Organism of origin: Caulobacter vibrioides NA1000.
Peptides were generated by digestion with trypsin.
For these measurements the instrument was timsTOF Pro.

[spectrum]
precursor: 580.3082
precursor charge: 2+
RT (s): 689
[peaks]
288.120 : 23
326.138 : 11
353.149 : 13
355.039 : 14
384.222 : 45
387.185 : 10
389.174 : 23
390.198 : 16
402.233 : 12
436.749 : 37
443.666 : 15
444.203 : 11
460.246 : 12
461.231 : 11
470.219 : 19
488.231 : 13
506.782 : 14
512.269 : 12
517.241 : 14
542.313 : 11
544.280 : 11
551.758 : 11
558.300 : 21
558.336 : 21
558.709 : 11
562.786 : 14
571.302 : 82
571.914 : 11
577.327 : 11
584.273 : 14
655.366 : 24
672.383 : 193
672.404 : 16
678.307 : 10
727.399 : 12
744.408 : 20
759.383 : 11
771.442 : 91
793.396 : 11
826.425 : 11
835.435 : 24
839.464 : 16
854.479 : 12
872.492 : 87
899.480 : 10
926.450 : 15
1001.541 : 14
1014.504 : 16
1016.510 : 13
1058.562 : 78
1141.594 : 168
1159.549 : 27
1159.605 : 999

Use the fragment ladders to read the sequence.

The neutral mass of the precursor (m/z 580.3082, 2+) is 1158.602 Da.

From a start of water plus a proton (19.018), the y ions read from the C-terminal end:
y ion 402.233: +383.215 = a gap of unknown composition
y ion 558.336: +156.103 = R
y ion 672.383: +114.047 = N
y ion 771.442: +99.059 = V
y ion 872.492: +101.050 = T
y ion 1001.541: +129.049 = E
y ion 1058.562: +57.021 = G
The gap from the last y ion to the whole peptide (MH+) is 101.05, which corresponds to T

Start at 1.007 (a proton) and follow the b series from the N-terminus:
b ion 288.120: +287.113 = a gap that may be T + W (this step gives no order)
b ion 488.231: +200.111 = a gap that may be L/I + S, or T + V (this step gives no order)

Partial sequence: TGETVNR(383.215 Da).

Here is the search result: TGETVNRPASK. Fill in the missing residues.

383.215: PASK, 383.217 by calculation
The peptide's calculated mass is 1158.599 Da.

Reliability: confident, 99%
Fragment annotation:
402.233: y4
558.336: y5 +R
672.383: y6 +N
771.442: y7 +V
872.492: y8 +T
436.749: y8(2+)
1001.541: y9 +E
1058.562: y10 +G
288.120: b3 +TGE
488.231: b5 +TV
384.222: y4-18
854.479: y8-18
470.219: b5-18
584.273: b6-18
571.302: precursor-18(2+)
1159.605: precursor
387.185: int GETV